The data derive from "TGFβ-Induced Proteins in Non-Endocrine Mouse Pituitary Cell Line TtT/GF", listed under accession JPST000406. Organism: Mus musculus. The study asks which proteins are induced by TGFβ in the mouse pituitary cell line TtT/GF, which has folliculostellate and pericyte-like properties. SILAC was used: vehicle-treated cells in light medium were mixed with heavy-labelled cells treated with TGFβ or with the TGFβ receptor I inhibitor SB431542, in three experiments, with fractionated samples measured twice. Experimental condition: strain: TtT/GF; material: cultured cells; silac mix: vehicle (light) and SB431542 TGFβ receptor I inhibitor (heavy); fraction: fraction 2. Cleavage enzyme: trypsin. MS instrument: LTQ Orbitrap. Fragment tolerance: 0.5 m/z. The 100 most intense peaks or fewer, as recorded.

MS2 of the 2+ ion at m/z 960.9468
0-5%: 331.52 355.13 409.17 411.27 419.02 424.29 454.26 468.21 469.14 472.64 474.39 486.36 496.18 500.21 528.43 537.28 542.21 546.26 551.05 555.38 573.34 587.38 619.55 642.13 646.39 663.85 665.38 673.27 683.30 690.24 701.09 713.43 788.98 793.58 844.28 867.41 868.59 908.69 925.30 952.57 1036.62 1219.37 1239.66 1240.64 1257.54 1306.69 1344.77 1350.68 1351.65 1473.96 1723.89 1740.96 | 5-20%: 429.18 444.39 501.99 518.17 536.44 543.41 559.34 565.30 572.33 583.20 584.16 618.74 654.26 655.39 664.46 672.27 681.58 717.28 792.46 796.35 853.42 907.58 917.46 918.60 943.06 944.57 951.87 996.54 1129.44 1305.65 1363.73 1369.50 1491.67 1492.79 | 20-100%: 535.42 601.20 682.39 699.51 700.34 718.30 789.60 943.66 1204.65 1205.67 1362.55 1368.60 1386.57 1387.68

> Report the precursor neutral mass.
Evaluating 2 × (m/z − 1.00728) gives 1919.879 Da.

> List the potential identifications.
- SENVEGTPAEDGAEPGSLR(+6.02) 0.99

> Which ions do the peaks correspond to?
454.26,y_9++
535.42,y_5+
536.44,y_5+ M+1
542.21,b_5-NH3+
559.34,b_5+
646.39,y_6-H2O+
664.46,y_6+
665.38,y_6+ M+1
700.34,b_7-NH3+
717.28,b_7+
792.46,y_8+
793.58,y_8+ M+1
796.35,b_8-H2O+
867.41,b_9-H2O+
868.59,b_9-H2O+ M+1
907.58,y_9+
908.69,y_9+ M+1
917.46,y_18++
996.54,b_10-H2O+
1036.62,y_10+
1129.44,b_11+
1204.65,y_12+
1205.67,y_12+ M+1
1257.54,b_13+
1305.65,y_13+
1306.69,y_13+ M+1
1344.77,y_14-H2O+
1362.55,y_14+
1363.73,y_14+ M+1
1368.60,b_14-H2O+
1369.50,b_14-H2O+ M+1
1386.57,b_14+
1387.68,b_14+ M+1
1491.67,y_15+
1492.79,y_15+ M+1